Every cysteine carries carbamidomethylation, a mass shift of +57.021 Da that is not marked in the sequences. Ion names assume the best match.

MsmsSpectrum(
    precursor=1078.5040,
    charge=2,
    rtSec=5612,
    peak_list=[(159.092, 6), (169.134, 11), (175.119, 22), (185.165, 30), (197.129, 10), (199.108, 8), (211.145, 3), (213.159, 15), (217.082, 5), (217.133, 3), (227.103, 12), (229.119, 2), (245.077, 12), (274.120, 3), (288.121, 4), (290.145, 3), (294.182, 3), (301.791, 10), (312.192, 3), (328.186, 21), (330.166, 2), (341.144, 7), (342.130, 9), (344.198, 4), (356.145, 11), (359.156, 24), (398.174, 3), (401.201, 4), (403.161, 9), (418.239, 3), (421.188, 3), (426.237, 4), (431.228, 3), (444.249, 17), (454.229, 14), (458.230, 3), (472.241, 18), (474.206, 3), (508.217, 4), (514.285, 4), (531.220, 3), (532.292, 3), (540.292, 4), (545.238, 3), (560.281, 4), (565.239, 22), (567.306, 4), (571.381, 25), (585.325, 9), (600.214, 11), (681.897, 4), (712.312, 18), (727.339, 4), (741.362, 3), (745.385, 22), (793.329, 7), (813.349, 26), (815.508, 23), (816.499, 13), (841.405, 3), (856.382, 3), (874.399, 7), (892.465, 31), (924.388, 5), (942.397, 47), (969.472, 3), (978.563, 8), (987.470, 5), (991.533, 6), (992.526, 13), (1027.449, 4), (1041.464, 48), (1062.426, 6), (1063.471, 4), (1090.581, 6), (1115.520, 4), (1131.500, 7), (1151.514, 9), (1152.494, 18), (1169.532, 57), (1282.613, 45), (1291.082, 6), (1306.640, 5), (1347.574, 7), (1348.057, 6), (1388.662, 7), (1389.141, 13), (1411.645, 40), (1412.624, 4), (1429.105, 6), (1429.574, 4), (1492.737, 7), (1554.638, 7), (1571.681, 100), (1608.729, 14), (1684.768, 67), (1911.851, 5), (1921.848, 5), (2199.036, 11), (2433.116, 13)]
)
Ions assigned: y1 at 175.119, y2 at 290.145, y3 at 421.188, y4 at 508.217, y5 at 565.239, y6 at 712.312, y7 at 813.349, y8 at 942.397, y9 at 1041.464, y10 at 1169.532, y11 at 1282.613, y12 at 1411.645, y13 at 1571.681, y14 at 1684.768, b4 at 359.156, b5 at 472.241, b6 at 585.325, b8 at 874.399, b9 at 987.470, y8-H2O at 924.388, y10-H2O at 1151.514, y10-NH3 at 1152.494, y13-NH3 at 1554.638, b4-H2O at 341.144, b5-H2O at 454.229, b6-H2O at 567.306, b7-H2O at 727.339, b8-H2O at 856.382, b9-H2O at 969.472, a5 at 444.249, TD internal at 217.082, DI internal at 229.119, LC internal at 274.120, ATD internal at 288.121, TDI internal at 330.166, ATDI internal at 401.201, LCE internal at 403.161, CELQ internal at 531.220
Suggested sequence: AATDILCELQVETFGSMDR, almost certain, 99%
Intensity explained: 57%
Bond coverage: 15 of 18
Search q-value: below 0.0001
Source protein: PCI domain-containing protein (SMACR_04308, A0A8S9A2G9)
Position in protein: 152-170
Species: Sordaria macrospora

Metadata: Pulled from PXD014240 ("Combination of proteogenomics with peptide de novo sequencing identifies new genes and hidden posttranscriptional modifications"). Sample organism: Sordaria macrospora. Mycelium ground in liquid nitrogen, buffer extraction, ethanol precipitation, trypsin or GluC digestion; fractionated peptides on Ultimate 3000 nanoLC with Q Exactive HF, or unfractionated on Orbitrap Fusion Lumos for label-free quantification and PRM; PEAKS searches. Conditions of this sample: strain: R19027 (wild type); genotype: wild type; genome: PRJNA391581; material: mycelium; time: 7 days; medium: BMM liquid medium; method: trypsin digestion, pH 8. The digesting enzyme was trypsin.